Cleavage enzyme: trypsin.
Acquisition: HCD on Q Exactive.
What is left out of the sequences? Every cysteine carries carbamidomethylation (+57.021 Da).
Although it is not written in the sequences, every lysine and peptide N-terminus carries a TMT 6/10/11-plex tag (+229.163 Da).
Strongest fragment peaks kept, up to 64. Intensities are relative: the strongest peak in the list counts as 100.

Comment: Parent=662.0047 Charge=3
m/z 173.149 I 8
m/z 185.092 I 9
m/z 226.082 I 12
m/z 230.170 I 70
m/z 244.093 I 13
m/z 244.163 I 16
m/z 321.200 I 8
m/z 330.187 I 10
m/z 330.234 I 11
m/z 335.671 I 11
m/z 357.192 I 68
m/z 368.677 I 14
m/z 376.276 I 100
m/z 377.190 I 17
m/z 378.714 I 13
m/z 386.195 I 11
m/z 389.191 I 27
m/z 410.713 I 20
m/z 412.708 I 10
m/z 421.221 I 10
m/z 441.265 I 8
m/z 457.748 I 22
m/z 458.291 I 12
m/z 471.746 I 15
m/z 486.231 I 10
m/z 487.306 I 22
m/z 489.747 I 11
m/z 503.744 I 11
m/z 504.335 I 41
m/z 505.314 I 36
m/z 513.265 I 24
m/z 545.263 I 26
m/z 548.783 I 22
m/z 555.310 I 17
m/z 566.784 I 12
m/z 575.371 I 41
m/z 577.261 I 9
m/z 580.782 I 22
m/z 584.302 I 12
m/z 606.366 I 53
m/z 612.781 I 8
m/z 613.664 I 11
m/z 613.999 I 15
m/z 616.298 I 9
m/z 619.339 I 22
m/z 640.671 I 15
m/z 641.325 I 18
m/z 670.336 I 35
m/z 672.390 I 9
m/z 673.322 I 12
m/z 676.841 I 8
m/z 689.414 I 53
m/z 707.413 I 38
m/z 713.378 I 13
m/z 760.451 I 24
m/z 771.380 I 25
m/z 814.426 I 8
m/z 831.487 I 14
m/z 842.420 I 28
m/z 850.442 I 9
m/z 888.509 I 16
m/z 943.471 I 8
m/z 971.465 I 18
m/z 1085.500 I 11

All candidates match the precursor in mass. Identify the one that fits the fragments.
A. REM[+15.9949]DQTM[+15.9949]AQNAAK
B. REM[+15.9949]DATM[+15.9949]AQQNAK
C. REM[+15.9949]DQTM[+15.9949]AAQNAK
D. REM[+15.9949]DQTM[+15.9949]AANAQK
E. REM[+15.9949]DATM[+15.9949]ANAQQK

REM[+15.9949]DQTM[+15.9949]AANAQK, choice D. Looking at matched b and y ions, we get 7 for A, 4 for B, 8 for C, 10 for D and 4 for E.

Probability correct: 99%
Matched peaks: 376.276 = y1 | 230.170 = intact tag | 689.414 = y4 | 575.371 = y3 | 504.335 = y2 | 389.191 = b4²⁺ | 760.451 = y5 | 487.306 = y2-NH3 | 640.671 = precursor-CH4SO³⁺ | 831.487 = y6 | 713.378 = b4-CH4SO | 503.744 = b6²⁺ | 577.261 = b7²⁺ | 672.390 = y4-NH3 | 612.781 = b8²⁺